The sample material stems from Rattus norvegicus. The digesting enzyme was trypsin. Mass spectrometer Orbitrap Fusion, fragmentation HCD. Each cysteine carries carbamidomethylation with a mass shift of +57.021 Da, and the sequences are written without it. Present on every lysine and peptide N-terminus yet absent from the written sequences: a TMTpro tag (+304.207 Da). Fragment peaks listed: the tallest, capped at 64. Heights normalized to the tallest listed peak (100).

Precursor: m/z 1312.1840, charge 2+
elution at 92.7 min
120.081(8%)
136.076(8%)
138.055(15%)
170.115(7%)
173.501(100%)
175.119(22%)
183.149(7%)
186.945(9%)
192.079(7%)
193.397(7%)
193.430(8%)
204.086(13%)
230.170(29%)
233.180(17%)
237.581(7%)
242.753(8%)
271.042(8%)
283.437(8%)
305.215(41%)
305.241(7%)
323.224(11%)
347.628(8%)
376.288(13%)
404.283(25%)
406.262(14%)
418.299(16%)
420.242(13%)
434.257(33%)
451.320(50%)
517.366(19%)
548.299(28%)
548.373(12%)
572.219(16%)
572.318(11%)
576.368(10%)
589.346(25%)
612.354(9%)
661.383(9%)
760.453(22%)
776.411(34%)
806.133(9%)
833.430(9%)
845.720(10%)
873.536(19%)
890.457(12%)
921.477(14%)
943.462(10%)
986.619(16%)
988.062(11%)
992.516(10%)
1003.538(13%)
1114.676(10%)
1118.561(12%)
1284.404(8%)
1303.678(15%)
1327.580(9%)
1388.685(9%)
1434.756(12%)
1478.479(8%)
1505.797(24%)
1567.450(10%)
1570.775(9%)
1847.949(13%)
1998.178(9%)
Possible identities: {"ENLDGGLDASEILASSSAPGFIR": "99%"}
Elemental formula: C107[13C]7H184N28[15N]2O40; Theoretical neutral mass: 2622.3462 Da; Mass error: +2.8 ppm; Matched intensity: 36%; Bond coverage: 13 of 22; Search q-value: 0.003; Precursor neutral mass: 2622.353 Da; Order taken from the database: S10-L13, S15-A18, P19-I22
Fragment matches: 120.081 is imm. F; 175.119 is y1; 305.215 is whole tag; 406.262 is a1; 434.257 is b1; 548.299 is b2; 572.318 is y5-NH3; 589.346 is y5; 661.383 is b3; 776.411 is b4; 833.430 is b5; 890.457 is b6; 921.477 is y9; 992.516 is y10; 1003.538 is b7; 1118.561 is b8; 1303.678 is parent-NH3²⁺; 1434.756 is y14; 1505.797 is y15; 1847.949 is y19